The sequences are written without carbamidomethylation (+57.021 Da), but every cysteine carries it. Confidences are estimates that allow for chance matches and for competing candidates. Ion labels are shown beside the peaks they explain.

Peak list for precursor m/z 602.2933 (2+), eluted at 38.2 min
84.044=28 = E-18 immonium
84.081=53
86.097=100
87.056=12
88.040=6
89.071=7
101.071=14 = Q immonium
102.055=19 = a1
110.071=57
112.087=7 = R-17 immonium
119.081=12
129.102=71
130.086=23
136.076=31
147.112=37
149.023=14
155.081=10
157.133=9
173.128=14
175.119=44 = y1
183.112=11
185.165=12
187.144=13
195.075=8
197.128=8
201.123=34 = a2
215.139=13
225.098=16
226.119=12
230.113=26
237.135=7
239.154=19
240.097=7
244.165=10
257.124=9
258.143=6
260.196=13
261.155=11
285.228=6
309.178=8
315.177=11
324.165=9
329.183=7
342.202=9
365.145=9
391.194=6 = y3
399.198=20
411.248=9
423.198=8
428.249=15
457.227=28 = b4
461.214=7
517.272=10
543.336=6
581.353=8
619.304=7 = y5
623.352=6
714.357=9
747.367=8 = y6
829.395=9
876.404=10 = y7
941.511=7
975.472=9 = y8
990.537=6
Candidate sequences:
  EVVEQVESER [80%]

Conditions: Material from Schistosoma mansoni was analysed. Experimental condition: material: male head; time: adult, 45 days after mouse infection; sex: male. The peptides result from digestion with trypsin.